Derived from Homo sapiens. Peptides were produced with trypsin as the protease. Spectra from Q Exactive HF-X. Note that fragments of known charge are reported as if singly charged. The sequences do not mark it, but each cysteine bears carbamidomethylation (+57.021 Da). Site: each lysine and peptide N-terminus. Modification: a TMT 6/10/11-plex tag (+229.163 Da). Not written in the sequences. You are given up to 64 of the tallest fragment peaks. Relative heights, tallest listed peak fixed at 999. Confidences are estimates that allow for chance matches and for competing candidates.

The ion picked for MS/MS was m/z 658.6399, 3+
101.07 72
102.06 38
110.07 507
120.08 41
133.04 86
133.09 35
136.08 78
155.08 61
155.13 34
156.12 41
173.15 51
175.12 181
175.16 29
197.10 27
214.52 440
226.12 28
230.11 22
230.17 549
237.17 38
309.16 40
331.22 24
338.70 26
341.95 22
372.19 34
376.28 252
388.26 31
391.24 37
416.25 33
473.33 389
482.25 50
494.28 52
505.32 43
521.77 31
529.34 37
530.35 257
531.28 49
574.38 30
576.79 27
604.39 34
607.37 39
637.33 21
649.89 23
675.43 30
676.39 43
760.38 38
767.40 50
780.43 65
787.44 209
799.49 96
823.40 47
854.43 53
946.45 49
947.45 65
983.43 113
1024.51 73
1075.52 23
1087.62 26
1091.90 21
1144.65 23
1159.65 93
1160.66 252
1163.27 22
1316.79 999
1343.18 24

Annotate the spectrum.
y1 175.12
y5 637.33
y7 823.40
y8 983.43
b1 331.22
b2 494.28
b3 607.37
b4 767.40
b5 854.43
E immonium 102.06
H immonium 110.07
F immonium 120.08
C(cam) immonium 133.04
Y immonium 136.08
intact tag 230.17

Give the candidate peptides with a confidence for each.
TYICSHCGESFLDR, probability 0.99